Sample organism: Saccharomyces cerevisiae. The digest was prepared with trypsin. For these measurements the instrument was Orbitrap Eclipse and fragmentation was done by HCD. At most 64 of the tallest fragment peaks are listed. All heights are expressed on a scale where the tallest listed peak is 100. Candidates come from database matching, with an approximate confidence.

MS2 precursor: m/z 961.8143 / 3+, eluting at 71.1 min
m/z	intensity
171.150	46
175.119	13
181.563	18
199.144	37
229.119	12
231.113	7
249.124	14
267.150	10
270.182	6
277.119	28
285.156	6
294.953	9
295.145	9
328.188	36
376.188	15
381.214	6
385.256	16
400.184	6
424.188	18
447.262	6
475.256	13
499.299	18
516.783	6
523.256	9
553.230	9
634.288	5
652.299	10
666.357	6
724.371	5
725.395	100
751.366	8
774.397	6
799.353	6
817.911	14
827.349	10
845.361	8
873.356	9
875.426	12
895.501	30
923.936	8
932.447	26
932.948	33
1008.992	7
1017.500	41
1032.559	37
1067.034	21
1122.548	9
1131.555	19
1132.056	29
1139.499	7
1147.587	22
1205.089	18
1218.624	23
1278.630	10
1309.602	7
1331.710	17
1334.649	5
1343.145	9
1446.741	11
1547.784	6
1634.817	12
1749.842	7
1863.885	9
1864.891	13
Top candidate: VVEFFEVK[Acetyl]NDSTDLADHK[Acetyl]PENPIR - 0.90
Precursor error: +4.3 ppm
Matched intensity: 89%
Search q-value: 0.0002
From protein: Uridine permease (FUI1, P38196)
Location: 75-98
Interpreted peaks:
171.150	46	a2
175.119	13	y1
181.563	18	?
199.144	37	b2
229.119	12	VE internal
231.113	7	?
249.124	14	EF-CO internal
267.150	10	FF-CO internal
270.182	6	VK[Acetyl] internal
277.119	28	EF internal
285.156	6	K[Acetyl]N internal
294.953	9	?
295.145	9	FF internal
328.188	36	b3
376.188	15	VEF internal
381.214	6	?
385.256	16	y3
400.184	6	K[Acetyl]ND internal
424.188	18	EFF internal
447.262	6	a4
475.256	13	b4
499.299	18	y4
516.783	6	y8++
523.256	9	VEFF internal
553.230	9	EFFE internal
634.288	5	?
652.299	10	?
666.357	6	y11++
724.371	5	?
725.395	100	y6
751.366	8	b6
774.397	6	y13++
799.353	6	?
817.911	14	y14++
827.349	10	?
845.361	8	?
873.356	9	?
875.426	12	y15++
895.501	30	y7
923.936	8	y16-NH3++
932.447	26	y16++
932.948	33	y16++ M+1
1008.992	7	y17-NH3++
1017.500	41	y17++
1032.559	37	y8
1067.034	21	y18++
1122.548	9	y19-H2O++
1131.555	19	y19++
1132.056	29	y19++ M+1
1139.499	7	?
1147.587	22	y9
1205.089	18	y20++
1218.624	23	y10
1278.630	10	y21++
1309.602	7	?
1331.710	17	y11
1334.649	5	?
1343.145	9	y22++
1446.741	11	y12
1547.784	6	y13
1634.817	12	y14
1749.842	7	y15
1863.885	9	y16
1864.891	13	y16 M+1